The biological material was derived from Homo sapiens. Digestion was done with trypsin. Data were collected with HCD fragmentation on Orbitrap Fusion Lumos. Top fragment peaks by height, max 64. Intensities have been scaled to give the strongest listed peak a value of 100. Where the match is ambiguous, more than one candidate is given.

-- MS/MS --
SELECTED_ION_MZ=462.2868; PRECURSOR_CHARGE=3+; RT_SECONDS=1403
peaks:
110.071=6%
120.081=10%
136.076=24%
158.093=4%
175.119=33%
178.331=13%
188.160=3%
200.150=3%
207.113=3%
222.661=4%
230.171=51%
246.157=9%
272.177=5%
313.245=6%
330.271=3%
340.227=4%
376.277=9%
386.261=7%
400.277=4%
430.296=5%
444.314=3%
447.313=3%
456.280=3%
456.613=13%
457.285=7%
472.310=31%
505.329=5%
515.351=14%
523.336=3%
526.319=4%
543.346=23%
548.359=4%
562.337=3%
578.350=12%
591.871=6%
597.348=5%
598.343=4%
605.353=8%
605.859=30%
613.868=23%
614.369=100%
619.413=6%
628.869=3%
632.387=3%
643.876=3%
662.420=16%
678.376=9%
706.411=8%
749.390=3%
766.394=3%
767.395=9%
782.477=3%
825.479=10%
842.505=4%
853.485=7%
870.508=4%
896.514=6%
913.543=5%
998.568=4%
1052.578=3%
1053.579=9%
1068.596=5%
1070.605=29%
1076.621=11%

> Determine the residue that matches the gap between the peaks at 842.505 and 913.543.
The interval measures 71.038 and matches alanine (A), residue mass 71.037.

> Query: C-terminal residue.
Arginine, R.

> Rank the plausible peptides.
#1 NK[+229.1629]AYFK[+229.1629]R [high]

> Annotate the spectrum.
  120.081 imm F
  136.076 imm Y
  158.093 y1-NH3
  175.119 y1
  230.171 tag ion
  272.177 b3++
  340.227 y3++
  444.314 a2
  456.280 precursor-H2O+++
  456.613 precursor-NH3+++
  472.310 b2
  515.351 a3
  526.319 b3-NH3
  543.346 b3
  662.420 y3-NH3
  706.411 b4
  825.479 y4-NH3
  842.505 y4
  853.485 b5
  896.514 y5-NH3
  913.543 y5

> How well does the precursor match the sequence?
Calculated m/z: 462.2870; error: -0.5 ppm.